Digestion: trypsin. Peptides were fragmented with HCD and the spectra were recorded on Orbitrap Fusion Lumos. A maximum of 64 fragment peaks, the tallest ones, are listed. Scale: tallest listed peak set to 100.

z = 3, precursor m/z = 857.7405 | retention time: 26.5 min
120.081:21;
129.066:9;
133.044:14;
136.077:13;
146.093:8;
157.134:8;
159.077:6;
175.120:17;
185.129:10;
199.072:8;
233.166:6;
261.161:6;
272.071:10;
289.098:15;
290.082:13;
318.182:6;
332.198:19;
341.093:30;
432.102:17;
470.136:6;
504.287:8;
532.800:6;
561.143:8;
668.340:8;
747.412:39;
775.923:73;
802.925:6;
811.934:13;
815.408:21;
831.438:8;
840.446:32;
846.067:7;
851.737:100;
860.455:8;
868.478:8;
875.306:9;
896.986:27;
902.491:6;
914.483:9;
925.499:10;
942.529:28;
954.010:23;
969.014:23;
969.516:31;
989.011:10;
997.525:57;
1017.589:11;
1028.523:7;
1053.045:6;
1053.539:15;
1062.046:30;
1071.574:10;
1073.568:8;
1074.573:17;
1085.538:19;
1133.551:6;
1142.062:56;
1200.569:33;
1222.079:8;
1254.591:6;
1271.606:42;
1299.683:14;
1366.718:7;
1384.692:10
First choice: QC[+57.0215]C[+57.0215]ESNLEPLFEGYIE[+57.0215]TLRR
Conf.: 0.50
Other candidates: QC[+57.0215]C[+57.0215]ESNLEPLFE[+57.0215]GYIETLRR 0.10; QC[+57.0215]C[+57.0215]ESNLE[+57.0215]PLFEGYIETLRR 0.10
Same sequence; the site is what is uncertain.
Precursor neutral mass: 2570.200 Da
Assigned peaks (best match):
175.120 → y1
504.287 → y7^2+
532.800 → y8^2+
775.923 → y12^2+
840.446 → y13^2+
896.986 → y14^2+
954.010 → y15^2+
997.525 → y16^2+
1062.046 → y17^2+
1142.062 → y18^2+
1222.079 → y19^2+
289.098 → b2
831.438 → y13-H2O^2+
989.011 → y16-NH3^2+
1053.045 → y17-H2O^2+
1053.539 → y17-NH3^2+
1133.551 → y18-NH3^2+
272.071 → b2-NH3
432.102 → b3-NH3
561.143 → b4-NH3
875.306 → b7-NH3
851.737 → precursor-H2O^3+
233.166 → int(LF-CO)
261.161 → int(LF)
290.082 → int(C[+57.0215]E)
120.081 → imm(F)
133.044 → imm(C(cam))
136.077 → imm(Y)